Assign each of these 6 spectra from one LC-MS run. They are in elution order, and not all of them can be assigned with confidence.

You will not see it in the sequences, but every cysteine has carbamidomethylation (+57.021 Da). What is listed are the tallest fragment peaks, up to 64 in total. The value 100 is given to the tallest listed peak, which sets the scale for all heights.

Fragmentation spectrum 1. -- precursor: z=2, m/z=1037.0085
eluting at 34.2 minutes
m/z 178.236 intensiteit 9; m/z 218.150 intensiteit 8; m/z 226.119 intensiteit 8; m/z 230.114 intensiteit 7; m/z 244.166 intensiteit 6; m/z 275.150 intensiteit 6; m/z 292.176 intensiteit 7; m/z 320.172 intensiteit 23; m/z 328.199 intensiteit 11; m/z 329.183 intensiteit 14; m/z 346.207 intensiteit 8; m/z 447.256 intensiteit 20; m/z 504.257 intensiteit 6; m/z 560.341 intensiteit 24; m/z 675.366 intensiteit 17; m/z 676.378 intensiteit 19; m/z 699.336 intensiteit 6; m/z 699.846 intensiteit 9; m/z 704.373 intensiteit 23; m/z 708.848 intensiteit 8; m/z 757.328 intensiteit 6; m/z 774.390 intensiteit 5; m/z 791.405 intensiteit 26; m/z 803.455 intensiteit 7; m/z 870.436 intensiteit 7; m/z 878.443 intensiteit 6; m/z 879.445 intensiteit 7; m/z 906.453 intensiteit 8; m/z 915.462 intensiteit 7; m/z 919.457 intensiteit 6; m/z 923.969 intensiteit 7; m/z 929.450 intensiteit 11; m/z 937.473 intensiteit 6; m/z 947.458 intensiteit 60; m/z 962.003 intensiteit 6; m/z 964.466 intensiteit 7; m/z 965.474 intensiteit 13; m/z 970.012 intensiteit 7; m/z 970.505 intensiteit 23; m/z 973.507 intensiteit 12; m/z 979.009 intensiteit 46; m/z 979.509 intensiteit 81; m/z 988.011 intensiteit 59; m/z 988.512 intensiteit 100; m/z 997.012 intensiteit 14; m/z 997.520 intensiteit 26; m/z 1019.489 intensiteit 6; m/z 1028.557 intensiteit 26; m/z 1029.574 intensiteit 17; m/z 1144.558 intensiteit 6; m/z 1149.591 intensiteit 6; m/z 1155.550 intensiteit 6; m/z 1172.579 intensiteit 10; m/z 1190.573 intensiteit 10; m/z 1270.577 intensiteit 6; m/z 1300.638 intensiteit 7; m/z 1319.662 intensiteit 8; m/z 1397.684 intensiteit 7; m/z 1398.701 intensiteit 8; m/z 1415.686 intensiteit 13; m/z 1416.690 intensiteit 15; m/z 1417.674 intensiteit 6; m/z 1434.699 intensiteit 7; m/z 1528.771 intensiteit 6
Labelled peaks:
| m/z | ion |
|---|---|
| 218.150 | y2 +AK |
| 346.207 | y3 +Q |
| 447.256 | y4 +T |
| 560.341 | y5 +L |
| 675.366 | y6 +D |
| 803.455 | y7 +K |
| 320.172 | b2 +RY |
| 504.257 | b4 +PS |
| 704.373 | b6 +SI |
| 791.405 | b7 +S |
| 878.443 | b8 +S |
| 328.199 | y3-H2O |
| 329.183 | y3-NH3 |
| 947.458 | b9-H3PO4 |
| 1172.579 | b11-H3PO4 |
| 1415.686 | b13-H3PO4 |
| 1528.771 | b14-H3PO4 |
| 879.445 | b16-H3PO4^2+ |
| 292.176 | a2 |
| 676.378 | a6 |
| 988.011 | prec-H3PO4^2+ |
| 988.512 | prec-H3PO4^2+ isotope |
| 1416.690 | b13-H3PO4 isotope |
Top candidate: RYPSSISSS[Phospho]PQKDLTQAK (95%)
Explained intensity: 50%; Bonds covered: 11 of 17; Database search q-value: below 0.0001

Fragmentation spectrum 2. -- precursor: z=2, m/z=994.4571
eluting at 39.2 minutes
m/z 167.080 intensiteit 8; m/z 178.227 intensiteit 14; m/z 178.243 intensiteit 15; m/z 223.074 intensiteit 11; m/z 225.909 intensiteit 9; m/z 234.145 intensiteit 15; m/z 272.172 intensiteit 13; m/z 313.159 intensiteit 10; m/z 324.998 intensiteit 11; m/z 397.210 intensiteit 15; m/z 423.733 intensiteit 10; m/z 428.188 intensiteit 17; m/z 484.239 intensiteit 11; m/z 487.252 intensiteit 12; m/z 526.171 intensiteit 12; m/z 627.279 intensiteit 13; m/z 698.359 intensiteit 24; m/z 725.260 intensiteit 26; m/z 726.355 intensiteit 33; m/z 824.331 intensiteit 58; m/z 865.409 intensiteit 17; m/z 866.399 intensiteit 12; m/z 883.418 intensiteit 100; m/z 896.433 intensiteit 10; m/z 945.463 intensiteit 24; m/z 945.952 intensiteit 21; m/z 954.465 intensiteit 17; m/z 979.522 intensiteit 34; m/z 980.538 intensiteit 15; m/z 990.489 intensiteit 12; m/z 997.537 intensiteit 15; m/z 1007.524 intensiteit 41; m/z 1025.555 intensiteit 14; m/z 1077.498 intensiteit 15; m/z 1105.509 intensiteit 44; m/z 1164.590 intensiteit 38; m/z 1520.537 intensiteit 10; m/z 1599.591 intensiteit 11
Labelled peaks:
| m/z | ion |
|---|---|
| 234.145 | y2 +SK |
| 397.210 | y3 +Y |
| 484.239 | y4 +S |
| 883.418 | y8 |
| 1164.590 | y11 +PAI |
| 526.171 | b4 |
| 725.260 | b6 +QA |
| 824.331 | b7 +V |
| 1105.509 | b10 +PAI |
| 865.409 | y8-H2O |
| 866.399 | y8-NH3 |
| 313.159 | b3-H3PO4 |
| 428.188 | b4-H3PO4 |
| 627.279 | b6-H3PO4 |
| 726.355 | b7-H3PO4 |
| 1007.524 | b10-H3PO4 |
| 945.463 | prec-H3PO4^2+ |
Top candidate: RS[Phospho]SDQAVPAIPTSNSYSK (45%) or RSS[Phospho]DQAVPAIPTSNSYSK (45%)
The peaks do not settle the modification site.
Taxon: Mus musculus

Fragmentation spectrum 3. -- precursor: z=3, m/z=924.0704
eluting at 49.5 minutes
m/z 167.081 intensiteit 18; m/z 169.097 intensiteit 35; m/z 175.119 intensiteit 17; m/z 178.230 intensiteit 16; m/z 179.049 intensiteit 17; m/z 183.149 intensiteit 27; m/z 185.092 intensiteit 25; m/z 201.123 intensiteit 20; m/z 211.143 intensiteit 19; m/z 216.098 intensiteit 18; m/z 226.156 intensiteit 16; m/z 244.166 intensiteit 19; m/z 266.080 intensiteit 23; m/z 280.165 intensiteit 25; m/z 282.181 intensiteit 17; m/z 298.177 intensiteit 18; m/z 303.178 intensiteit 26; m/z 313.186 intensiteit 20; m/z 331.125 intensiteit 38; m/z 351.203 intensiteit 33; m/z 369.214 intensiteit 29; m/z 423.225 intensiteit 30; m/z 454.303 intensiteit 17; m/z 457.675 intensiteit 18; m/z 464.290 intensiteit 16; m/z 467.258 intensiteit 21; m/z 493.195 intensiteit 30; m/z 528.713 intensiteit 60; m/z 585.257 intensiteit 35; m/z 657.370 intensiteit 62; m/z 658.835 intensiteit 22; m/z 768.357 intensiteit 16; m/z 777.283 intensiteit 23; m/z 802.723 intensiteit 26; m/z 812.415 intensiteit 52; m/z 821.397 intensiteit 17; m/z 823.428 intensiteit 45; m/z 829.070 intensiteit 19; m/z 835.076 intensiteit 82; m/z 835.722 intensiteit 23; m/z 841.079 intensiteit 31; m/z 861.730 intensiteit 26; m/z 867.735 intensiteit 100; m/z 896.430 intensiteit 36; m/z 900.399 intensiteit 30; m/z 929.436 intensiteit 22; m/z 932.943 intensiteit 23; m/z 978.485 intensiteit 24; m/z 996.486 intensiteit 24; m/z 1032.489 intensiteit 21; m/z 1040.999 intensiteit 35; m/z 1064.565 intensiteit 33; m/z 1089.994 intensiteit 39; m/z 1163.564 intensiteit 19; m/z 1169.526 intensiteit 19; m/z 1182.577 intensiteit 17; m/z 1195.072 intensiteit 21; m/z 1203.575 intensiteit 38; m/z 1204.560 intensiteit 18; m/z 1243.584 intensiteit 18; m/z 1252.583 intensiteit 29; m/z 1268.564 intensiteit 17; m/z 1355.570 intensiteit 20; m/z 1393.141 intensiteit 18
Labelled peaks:
| m/z | ion |
|---|---|
| 175.119 | y1 +R |
| 169.097 | b2 +AP |
| 282.181 | b3 +I |
| 369.214 | b4 +S |
| 812.415 | b8 |
| 351.203 | b4-H2O |
| 464.290 | b5-H2O |
| 978.485 | b10-H3PO4 |
Top candidate: APISLSQDPS[Phospho]PPLNGS[Phospho]TTSCGPDRR (20%) or APISLSQDPS[Phospho]PPLNGSTTS[Phospho]CGPDRR (15%) or APISLSQDPS[Phospho]PPLNGST[Phospho]TSCGPDRR (10%) or APISLSQDPS[Phospho]PPLNGSTT[Phospho]SCGPDRR (10%)
The peaks do not settle the modification site.

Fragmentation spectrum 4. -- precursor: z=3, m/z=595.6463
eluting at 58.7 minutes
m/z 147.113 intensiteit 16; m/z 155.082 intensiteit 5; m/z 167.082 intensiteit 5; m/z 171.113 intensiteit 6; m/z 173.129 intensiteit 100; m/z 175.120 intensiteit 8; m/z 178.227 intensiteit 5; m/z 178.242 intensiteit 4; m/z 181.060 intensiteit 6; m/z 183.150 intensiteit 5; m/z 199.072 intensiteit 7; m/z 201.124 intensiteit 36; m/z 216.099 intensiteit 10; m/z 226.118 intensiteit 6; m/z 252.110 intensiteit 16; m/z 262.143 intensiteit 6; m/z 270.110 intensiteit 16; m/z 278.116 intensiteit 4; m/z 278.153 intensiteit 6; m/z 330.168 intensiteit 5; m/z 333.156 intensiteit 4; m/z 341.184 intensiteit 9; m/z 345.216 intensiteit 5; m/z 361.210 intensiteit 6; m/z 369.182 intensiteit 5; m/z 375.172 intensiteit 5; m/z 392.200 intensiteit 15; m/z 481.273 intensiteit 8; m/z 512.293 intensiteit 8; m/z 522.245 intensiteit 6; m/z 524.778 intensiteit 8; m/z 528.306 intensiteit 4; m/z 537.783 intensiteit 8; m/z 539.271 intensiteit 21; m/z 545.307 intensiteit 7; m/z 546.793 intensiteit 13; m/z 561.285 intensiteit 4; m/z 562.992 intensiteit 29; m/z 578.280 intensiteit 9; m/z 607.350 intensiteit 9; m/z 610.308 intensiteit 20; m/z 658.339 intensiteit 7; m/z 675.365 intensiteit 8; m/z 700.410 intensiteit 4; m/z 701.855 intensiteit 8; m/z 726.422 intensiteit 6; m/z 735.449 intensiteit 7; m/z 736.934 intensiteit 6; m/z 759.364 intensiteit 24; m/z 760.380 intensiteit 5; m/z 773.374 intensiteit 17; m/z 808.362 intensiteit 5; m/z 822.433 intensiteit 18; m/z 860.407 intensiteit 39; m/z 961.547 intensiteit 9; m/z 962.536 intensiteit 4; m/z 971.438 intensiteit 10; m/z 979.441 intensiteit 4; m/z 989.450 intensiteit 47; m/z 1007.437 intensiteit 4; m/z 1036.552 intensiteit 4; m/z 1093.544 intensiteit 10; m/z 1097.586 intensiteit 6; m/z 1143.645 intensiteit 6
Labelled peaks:
| m/z | ion |
|---|---|
| 147.113 | y1 +K |
| 262.143 | y2 +D |
| 361.210 | y3 +V |
| 607.350 | y5 +FV |
| 735.449 | y6 +K |
| 961.547 | y8 +PE |
| 481.273 | y8^2+ |
| 216.099 | b2 +SQ |
| 1143.645 | y10-H3PO4 |
| 199.072 | b2-NH3 |
| 726.422 | b7-H3PO4 |
| 562.992 | prec-H3PO4^3+ |
Top candidate: SQSLKS[Phospho]IPEKFVVDK (70%) or SQS[Phospho]LKSIPEKFVVDK (25%)
The peaks do not settle the modification site.
Taxon: Mus musculus

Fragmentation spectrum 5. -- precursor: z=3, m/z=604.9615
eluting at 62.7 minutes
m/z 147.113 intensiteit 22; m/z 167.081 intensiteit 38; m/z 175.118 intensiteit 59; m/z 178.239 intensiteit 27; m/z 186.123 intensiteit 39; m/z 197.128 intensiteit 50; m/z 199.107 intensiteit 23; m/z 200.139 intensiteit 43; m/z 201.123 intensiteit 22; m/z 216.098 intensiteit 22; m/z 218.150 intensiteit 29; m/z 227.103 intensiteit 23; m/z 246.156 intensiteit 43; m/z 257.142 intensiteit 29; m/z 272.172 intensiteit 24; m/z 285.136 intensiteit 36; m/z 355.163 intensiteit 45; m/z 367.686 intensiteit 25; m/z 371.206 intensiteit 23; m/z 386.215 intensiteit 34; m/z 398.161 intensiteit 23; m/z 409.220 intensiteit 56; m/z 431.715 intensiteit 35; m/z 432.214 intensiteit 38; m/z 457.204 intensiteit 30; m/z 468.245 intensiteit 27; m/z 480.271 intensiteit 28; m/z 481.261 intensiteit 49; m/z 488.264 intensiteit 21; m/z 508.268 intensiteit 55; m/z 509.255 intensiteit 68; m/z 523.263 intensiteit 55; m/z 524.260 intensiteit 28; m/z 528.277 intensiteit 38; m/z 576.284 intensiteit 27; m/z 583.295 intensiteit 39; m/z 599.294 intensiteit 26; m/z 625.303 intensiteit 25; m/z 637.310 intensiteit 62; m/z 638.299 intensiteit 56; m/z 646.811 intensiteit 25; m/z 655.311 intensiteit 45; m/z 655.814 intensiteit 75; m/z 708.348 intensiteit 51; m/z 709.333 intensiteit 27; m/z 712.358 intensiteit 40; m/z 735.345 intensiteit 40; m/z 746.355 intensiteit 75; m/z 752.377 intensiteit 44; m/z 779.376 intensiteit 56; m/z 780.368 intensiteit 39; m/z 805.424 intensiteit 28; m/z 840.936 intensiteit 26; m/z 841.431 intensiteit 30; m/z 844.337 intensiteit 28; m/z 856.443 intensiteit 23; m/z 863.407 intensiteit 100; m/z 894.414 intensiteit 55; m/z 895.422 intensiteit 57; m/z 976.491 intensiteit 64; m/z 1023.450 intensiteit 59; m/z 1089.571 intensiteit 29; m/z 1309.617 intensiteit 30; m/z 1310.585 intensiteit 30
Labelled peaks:
| m/z | ion |
|---|---|
| 175.118 | y1 +R |
| 386.215 | y3 +PN |
| 844.337 | y6 +YQS[Phospho] |
| 216.098 | b2 +TN |
| 528.277 | b5 +QAI |
| 583.295 | y5-H3PO4 |
| 746.355 | y6-H3PO4 |
Top candidate: TNQAILSQLYQS[Phospho]PNR (90%)
Explained intensity: 12%; Bonds covered: 5 of 14; Taxon: Mus musculus
Probable second peptide in the scan: QLFHPEQLITGKEDAANNYAR (4+), giving y2 246.156, y3 409.220, y4 523.263, b6 752.377, y7 779.376, y9 1023.450, y12 1309.617

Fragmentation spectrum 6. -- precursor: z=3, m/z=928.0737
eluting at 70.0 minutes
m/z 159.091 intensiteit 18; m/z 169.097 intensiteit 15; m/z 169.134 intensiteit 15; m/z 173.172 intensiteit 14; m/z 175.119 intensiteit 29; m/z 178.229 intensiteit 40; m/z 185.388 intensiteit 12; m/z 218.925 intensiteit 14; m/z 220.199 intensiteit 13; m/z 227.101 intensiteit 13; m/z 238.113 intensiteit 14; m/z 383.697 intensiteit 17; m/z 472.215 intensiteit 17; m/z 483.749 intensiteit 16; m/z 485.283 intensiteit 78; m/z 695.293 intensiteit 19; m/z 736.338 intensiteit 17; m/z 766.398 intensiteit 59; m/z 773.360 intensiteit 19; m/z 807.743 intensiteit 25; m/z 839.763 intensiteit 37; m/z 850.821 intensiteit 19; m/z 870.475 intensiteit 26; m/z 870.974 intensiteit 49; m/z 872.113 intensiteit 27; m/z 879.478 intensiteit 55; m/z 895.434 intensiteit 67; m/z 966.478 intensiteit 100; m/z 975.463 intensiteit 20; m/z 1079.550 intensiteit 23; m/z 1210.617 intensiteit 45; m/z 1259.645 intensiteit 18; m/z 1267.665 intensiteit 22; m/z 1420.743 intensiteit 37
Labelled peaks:
| m/z | ion |
|---|---|
| 175.119 | y1 +R |
| 485.283 | y4 +PNV |
| 766.398 | y7 +GSH |
| 383.697 | y7^2+ |
| 895.434 | y8 +E |
| 966.478 | y9 +A |
| 483.749 | y9^2+ |
| 1079.550 | y10 +I |
Top candidate: T[Phospho]PSELHNDNFS[Phospho]LSTIAEGSHPNVR (25%) or T[Phospho]PSELHNDNFSLS[Phospho]TIAEGSHPNVR (20%) or T[Phospho]PS[Phospho]ELHNDNFSLSTIAEGSHPNVR (20%) or TPSELHNDNFS[Phospho]LS[Phospho]TIAEGSHPNVR (5%)
The peaks do not settle the modification site.

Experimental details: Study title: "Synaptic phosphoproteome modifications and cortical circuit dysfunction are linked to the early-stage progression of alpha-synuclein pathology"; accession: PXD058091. Species sampled: Mus musculus. enzyme=trypsin. The peptide ions were fragmented by HCD; the mass spectrometer was Orbitrap Fusion Lumos.